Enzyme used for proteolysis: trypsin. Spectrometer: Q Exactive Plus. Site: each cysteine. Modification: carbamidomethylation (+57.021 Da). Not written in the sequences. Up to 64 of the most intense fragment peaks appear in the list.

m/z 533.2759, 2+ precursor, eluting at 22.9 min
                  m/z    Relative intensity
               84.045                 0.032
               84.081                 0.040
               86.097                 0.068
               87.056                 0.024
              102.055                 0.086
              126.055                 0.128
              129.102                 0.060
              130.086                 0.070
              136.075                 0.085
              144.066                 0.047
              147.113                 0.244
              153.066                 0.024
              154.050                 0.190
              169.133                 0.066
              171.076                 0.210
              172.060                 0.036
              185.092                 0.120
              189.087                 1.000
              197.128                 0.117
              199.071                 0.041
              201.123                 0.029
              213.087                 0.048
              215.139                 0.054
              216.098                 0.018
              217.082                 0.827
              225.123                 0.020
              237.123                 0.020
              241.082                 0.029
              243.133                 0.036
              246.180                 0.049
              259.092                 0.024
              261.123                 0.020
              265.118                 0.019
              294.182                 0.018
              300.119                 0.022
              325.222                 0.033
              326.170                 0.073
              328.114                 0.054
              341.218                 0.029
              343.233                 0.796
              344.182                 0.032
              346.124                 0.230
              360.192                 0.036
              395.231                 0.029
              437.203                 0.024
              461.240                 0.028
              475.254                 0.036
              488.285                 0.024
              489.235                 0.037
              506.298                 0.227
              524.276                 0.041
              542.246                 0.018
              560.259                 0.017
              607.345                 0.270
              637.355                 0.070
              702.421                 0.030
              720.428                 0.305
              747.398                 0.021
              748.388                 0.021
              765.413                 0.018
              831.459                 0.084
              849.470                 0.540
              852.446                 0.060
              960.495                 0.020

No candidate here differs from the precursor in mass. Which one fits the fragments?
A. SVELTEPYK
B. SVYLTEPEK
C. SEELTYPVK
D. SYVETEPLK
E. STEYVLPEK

The answer is SEELTYPVK, option C. Count of matched b and y ions: 1 for A, 1 for B, 10 for C, 1 for D and 2 for E.

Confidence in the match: 0.99
Fragment assignments:
147.113 → y1
246.180 → y2
343.233 → y3
506.298 → y4
607.345 → y5
720.428 → y6
849.470 → y7
217.082 → b2
346.124 → b3
560.259 → b5
129.102 → y1-H2O
130.086 → y1-NH3
325.222 → y3-H2O
488.285 → y4-H2O
702.421 → y6-H2O
831.459 → y7-H2O
960.495 → y8-H2O
199.071 → b2-H2O
328.114 → b3-H2O
542.246 → b5-H2O
189.087 → a2
524.276 → p-H2O^2+
169.133 → int(PV-CO)
197.128 → int(PV)
215.139 → int(LT)
225.123 → int(EL-H2O)
237.123 → int(TY-CO)
241.082 → int(EE-H2O)
243.133 → int(EL)
259.092 → int(EE)
261.123 → int(YP)
265.118 → int(TY)
326.170 → int(ELT-H2O)
344.182 → int(ELT)
360.192 → int(YPV)
461.240 → int(TYPV)
475.254 → int(LTYP)
84.045 → Imm-E-H2O
84.081 → Imm-K-NH3
86.097 → Imm-L/I
102.055 → Imm-E
136.075 → Imm-Y